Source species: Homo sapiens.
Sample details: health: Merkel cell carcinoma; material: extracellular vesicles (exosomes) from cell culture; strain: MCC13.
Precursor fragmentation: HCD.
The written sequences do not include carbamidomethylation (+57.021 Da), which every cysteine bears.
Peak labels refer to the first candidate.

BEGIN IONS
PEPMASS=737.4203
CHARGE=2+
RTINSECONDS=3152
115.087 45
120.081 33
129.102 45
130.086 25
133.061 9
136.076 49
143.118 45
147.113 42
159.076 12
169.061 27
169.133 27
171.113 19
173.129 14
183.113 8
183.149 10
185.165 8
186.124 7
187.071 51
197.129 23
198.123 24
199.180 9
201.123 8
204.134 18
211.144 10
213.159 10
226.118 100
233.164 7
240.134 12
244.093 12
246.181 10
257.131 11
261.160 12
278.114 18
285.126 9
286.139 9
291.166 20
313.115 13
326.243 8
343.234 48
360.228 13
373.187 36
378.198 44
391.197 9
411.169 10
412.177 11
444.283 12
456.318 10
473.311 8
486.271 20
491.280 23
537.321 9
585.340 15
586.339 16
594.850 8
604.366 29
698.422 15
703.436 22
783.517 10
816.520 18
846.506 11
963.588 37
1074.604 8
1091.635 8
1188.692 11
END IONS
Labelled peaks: 187.07 (b2), 129.10 (y1-H2O), 378.20 (y4), 147.11 (y1), 963.59 (y9), 373.19 (internal PQF), 120.08 (F immonium), 604.37 (y6), 169.06 (b2-H2O), 130.09 (y1-NH3), 491.28 (y5), 703.44 (y7), 486.27 (internal PQFL), 291.17 (y3), 204.13 (y2), 816.52 (y8), 586.34 (y11-NH3^2), 585.34 (internal PQFLV), 698.42 (internal PQFLVL), 360.23 (internal FLV), 159.08 (a2), 1188.69 (y11), 537.32 (y10-H2O^2), 286.14 (b3), 473.31 (internal FLVL), 1091.64 (y10), 326.24 (internal LVL), 594.85 (y11^2), 186.12 (y2-H2O)
Suggested sequence: EGVPQFLVLISSGK
Confidence: 0.99
Close rivals: none
Theoretical neutral mass: 1472.8239 Da; Precursor mass error: +1.5 ppm; Share of listed intensity explained: 49%; Bond coverage: 12 of 13; Protein's organism: Homo sapiens; Observed mass: 1472.826 Da